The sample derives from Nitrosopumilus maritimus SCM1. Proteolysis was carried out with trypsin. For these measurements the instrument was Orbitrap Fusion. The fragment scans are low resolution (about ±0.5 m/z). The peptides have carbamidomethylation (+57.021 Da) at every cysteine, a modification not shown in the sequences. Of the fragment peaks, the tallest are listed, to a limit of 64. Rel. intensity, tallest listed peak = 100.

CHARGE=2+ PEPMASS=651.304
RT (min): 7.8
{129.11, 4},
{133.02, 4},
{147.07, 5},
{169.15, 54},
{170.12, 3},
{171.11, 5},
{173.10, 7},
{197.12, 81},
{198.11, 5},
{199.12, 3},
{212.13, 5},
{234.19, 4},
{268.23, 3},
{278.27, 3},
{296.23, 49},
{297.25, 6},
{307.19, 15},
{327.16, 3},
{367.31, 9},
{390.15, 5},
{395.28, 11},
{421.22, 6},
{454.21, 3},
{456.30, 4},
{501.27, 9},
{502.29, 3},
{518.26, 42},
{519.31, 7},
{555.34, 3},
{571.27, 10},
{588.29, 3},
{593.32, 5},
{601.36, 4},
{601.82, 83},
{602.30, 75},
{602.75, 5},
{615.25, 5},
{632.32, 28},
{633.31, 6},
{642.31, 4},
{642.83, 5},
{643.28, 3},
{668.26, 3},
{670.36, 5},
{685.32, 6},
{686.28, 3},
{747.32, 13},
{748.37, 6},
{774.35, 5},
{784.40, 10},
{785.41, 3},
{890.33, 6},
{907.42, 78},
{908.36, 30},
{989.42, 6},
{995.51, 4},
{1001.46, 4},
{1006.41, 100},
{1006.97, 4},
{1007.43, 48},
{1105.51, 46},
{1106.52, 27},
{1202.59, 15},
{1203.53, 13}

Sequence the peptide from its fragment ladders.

The precursor is at m/z 651.304, its charge is 2+, and its neutral mass is 1300.593 Da.

Reading the y ions from the C-terminus, with water plus a proton (19.018) as the start:
y1 147.07: +128.05 = K/Q
y2 307.19: +160.12 = C(+57.02)
y3 421.22: +114.03 = N
y4 518.26: +97.04 = P
y5 632.32: +114.06 = N
y6 747.32: +115.00 = D
y7 907.42: +160.10 = C(+57.02)
y8 1006.41: +98.99 = V
y9 1105.51: +99.10 = V
y10 1202.59: +97.08 = P
Delta mass, final y ion to intact peptide (MH+): 99.01 = V

The b ladder begins at 1.007 (a proton) and is read from the N-terminus:
b2 197.12: +196.11 = a gap that fits P + V (order open)
b3 296.23: +99.11 = V
b4 395.28: +99.05 = V
b5 555.34: +160.06 = C(+57.02)
b6 670.36: +115.02 = D
b7 784.40: +114.04 = N
b9 995.51: +211.11 = a gap that fits N + P (order open)
From the last b ion to the whole peptide (MH+, less water): 288.08 = a gap that fits C(+57.02) + K/Q (order open)

The peptide comes out as VPVVCDNPNCK, calculated mass 1300.590 Da. Note that the steps do not separate K from Q.

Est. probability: 0.99
Annotation: 129.11 = y1-H2O | 147.07 = y1 | 169.15 = a2 | 197.12 = b2 | 268.23 = a3 | 278.27 = b3-H2O | 296.23 = b3 | 307.19 = y2 | 367.31 = a4 | 395.28 = b4 | 421.22 = y3 | 454.21 = y7^2+ | 501.27 = y4-NH3 | 502.29 = y4-NH3 M+1 | 518.26 = y4 | 519.31 = y4 M+1 | 555.34 = b5 | 601.82 = y10^2+ | 615.25 = y5-NH3 | 632.32 = y5 | 633.31 = y5 M+1 | 670.36 = b6 | 747.32 = y6 | 748.37 = y6 M+1 | 784.40 = b7 | 785.41 = b7 M+1 | 890.33 = y7-NH3 | 907.42 = y7 | 908.36 = y7 M+1 | 989.42 = y8-NH3 | 995.51 = b9 | 1006.41 = y8 | 1105.51 = y9 | 1106.52 = y9 M+1 | 1202.59 = y10 | 1203.53 = y10 M+1